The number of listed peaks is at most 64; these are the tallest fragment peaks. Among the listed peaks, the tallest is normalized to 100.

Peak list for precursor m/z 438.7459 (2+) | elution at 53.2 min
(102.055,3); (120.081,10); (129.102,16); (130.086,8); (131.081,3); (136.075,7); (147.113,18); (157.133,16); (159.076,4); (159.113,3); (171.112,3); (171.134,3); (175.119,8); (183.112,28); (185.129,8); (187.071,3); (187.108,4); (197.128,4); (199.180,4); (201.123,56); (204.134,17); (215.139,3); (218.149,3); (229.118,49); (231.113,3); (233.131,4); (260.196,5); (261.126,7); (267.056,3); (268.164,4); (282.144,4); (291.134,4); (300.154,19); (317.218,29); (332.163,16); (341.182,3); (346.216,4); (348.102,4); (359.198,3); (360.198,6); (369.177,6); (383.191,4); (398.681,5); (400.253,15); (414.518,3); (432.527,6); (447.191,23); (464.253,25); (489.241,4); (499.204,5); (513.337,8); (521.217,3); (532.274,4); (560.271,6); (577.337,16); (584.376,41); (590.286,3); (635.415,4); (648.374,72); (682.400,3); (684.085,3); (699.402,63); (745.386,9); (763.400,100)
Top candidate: IDALM[Oxidation]LGK (0.99)
PTMs: oxidation on M5; Elemental formula: C38H69N9O12S; Monoisotopic mass: 875.4786 Da; Precursor mass error: -1.6 ppm; Cleavages seen: 7 of 7; Measured neutral mass: 875.477 Da
Peak identities: 147.113 = y1 +K, 204.134 = y2 +G, 317.218 = y3 +L, 464.253 = y4 +M[Oxidation], 577.337 = y5 +L, 648.374 = y6 +A, 763.400 = y7 +D, 229.118 = b2 +ID, 300.154 = b3 +A, 560.271 = b5 +LM[Oxidation], 129.102 = y1-H2O, 130.086 = y1-NH3, 187.108 = y2-NH3, 400.253 = y4-CH4SO, 513.337 = y5-CH4SO, 584.376 = y6-CH4SO, 699.402 = y7-CH4SO, 745.386 = y7-H2O, 282.144 = b3-H2O, 201.123 = a2, 157.133 = AL-CO internal, 159.076 = DA-CO internal, 171.112 = LG internal, 185.129 = AL internal, 187.071 = DA internal, 233.131 = LM[Oxidation]-CO internal, 261.126 = LM[Oxidation] internal, 332.163 = ALM[Oxidation] internal, 447.191 = DALM[Oxidation] internal

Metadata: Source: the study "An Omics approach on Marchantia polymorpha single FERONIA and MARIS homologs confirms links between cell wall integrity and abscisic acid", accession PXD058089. Organism of origin: Marchantia polymorpha. Cleaved with trypsin. Acquisition details: instrument Q Exactive Plus, fragmentation HCD.